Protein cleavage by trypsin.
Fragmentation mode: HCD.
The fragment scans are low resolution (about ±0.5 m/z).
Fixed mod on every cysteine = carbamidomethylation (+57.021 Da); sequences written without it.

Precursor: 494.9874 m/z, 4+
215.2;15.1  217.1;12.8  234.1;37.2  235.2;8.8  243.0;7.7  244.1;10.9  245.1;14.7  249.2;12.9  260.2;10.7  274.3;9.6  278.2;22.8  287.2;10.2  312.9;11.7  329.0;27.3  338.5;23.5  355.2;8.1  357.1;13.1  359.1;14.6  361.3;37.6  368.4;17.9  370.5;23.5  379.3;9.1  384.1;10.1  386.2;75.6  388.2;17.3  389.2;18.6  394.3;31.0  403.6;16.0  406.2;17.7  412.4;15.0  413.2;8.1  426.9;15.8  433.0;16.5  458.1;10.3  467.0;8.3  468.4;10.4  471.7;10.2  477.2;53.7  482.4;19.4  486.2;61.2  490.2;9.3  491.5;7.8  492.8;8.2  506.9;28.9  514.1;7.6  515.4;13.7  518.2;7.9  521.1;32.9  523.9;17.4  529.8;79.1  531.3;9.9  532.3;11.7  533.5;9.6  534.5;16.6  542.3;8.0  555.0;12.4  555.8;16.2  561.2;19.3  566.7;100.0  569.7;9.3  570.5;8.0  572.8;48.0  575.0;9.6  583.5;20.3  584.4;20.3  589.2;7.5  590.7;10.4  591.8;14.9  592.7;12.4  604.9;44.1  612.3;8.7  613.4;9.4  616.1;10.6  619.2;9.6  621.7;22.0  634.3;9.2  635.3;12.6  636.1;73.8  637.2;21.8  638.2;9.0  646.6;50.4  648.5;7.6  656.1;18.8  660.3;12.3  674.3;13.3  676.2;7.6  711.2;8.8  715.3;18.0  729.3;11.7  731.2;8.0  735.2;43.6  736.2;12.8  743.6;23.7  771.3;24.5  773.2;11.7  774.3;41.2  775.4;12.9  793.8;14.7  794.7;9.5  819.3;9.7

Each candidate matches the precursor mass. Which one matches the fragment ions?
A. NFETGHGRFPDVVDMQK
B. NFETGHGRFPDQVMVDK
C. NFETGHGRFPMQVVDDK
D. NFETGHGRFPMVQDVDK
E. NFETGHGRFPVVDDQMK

E: NFETGHGRFPVVDDQMK. Matched b and y ions stand at 14 for A, 11 for B, 14 for C, 13 for D and 18 for E.

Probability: 0.99
Peak annotations:
234.1	a2
406.2	y3
477.2	y12+++
486.2	b13+++
521.1	y4
529.8	y14+++
619.2	y5-NH3
621.7	b11++ or y16+++
636.1	y5
637.2	y5 iso1
646.6	y11++
735.2	y6
736.2	y6 iso1
793.8	y14++